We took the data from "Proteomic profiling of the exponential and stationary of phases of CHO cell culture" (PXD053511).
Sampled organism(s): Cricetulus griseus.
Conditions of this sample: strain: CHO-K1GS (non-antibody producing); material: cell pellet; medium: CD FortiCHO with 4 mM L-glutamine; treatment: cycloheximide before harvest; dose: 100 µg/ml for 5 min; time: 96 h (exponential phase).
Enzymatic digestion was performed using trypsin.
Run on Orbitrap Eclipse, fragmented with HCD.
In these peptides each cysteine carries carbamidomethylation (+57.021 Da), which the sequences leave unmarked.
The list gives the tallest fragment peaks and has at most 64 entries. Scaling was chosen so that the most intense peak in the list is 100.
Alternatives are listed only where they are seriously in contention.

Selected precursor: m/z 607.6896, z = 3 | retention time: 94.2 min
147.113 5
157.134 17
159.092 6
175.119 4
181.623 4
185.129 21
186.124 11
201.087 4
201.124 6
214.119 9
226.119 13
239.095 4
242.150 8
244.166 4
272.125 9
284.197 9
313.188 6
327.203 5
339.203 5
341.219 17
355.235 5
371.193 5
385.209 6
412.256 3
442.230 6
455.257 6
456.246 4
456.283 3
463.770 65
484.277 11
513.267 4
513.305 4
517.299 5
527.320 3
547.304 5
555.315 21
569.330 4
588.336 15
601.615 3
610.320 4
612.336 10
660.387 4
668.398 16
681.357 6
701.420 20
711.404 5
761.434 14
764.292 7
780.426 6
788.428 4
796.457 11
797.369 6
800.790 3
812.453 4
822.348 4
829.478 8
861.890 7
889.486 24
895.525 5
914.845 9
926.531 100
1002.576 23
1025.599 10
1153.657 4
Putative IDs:
1) ALVAEALQVPQLAAEAVK, 0.99
Theoretical neutral mass: 1820.0407 Da
Intensity explained: 70%
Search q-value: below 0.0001
Order not fixed by the main ion series: A1-L2, A14-V17
Peak assignments: 147.113 (y1) | 517.299 (y5) | 588.336 (y6) | 701.420 (y7) | 829.478 (y8) | 926.531 (y9) | 463.770 (y9^2) | 1025.599 (y10) | 513.305 (y10^2) | 1153.657 (y11) | 185.129 (b2) | 284.197 (b3) | 355.235 (b4) | 484.277 (b5) | 555.315 (b6) | 668.398 (b7) | 796.457 (b8) | 895.525 (b9) | 812.453 (y8-NH3) | 455.257 (y9-NH3^2) | 660.387 (y13-H2O^2) | 157.134 (a2) | 456.283 (a5) | 527.320 (a6) | 201.087 (int(AE)) | 226.119 (int(PQ)) | 242.150 (int(LQ)) | 272.125 (int(AEA)) | 313.188 (int(ALQ)) | 339.203 (int(PQL)) | 341.219 (int(LQV)) | 371.193 (int(VAEA)) | 385.209 (int(AEAL)) | 412.256 (int(ALQV)) | 442.230 (int(EALQ)) | 610.320 (int(PQLAAE))
Apparently also in the isolation window: NVLQTLLQMR, 2+, precursor 608.35. Ions: 175.119 (y1) | 214.119 (b2) | 327.203 (b3) | 547.304 (y4) | 761.434 (y6) | 1002.576 (y8)